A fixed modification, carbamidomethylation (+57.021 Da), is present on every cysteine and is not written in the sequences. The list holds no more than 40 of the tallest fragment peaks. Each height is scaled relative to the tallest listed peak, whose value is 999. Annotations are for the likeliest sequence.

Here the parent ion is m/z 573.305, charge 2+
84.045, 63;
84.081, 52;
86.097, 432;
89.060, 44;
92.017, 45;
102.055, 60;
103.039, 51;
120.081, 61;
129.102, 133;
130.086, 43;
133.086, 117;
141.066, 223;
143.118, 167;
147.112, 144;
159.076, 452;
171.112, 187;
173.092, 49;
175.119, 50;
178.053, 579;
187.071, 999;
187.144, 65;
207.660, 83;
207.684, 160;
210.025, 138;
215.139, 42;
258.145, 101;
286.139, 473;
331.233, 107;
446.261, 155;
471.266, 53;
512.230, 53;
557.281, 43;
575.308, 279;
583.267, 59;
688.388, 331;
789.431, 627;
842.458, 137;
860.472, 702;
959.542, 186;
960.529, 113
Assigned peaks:
- y1 +K, 147.112
- y3 +AL, 331.233
- y4 +D, 446.261
- y5 +E, 575.308
- y6 +L, 688.388
- y7 +T, 789.431
- y8 +A, 860.472
- y9 +V, 959.542
- b2 +GE, 187.071
- b3 +V, 286.139
- y1-H2O, 129.102
- y1-NH3, 130.086
- y8-H2O, 842.458
- y9-H2O++, 471.266
- a2, 159.076
- a3, 258.145
- int(VA-CO), 143.118
- int(VA), 171.112
- int(AT), 173.092
- int(TL-CO), 187.144
- int(TL), 215.139
- Imm-E-H2O, 84.045
- Imm-K-NH3, 84.081
- Imm-L/I, 86.097
- Imm-E, 102.055
Proposed sequence: GEVATLEDALK 0.99
Modified residues: none; Molecular formula: C49H84N12O19; Explained intensity: 77%; Bond coverage: 8 of 10; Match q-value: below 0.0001; Taxon: Amycolatopsis mediterranei; Order not fixed by the main ion series: G1-E2, A9-L10

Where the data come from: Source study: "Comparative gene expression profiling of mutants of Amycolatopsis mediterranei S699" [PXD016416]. The biological source of the sample is Amycolatopsis mediterranei S699. Sample conditions: material: cells. Protease: trypsin. The instrument was Q Exactive.